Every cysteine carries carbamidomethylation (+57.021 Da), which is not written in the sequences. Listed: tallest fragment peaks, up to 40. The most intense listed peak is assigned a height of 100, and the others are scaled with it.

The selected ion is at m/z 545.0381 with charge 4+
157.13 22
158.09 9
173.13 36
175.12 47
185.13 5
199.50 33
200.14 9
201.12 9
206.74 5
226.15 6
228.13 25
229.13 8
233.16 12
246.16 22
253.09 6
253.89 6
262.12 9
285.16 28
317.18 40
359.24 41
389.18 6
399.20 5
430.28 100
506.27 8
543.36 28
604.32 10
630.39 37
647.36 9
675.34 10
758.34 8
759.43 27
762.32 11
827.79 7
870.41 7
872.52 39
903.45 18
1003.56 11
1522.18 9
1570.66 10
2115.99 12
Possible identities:
  VTDNHGHVKWMLESLAIAR - very high
Molecular formula: C96H153N29O27S | Matched intensity: 59% | Cleavages seen: 10 of 18 | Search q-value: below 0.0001 | Source protein: Glutathione transferase (A0A5K4F481) | Position in protein: 58-76 | Protein's organism: Schistosoma mansoni | Neutral mass: 2176.123 Da | Residues the ladder does not order: V1-T2, D3-W10
Ions assigned:
175.12 y1
246.16 y2
359.24 y3
430.28 y4
543.36 y5
630.39 y6
759.43 y7
872.52 y8
1003.56 y9
201.12 b2
158.09 y1-17
229.13 y2-17
173.13 a2
157.13 int(LA-28)
185.13 int(LA)

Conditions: The sample derives from Schistosoma mansoni. Recorded for this sample: material: esophageal fragment; time: adult, 45 days after mouse infection. Digest: trypsin.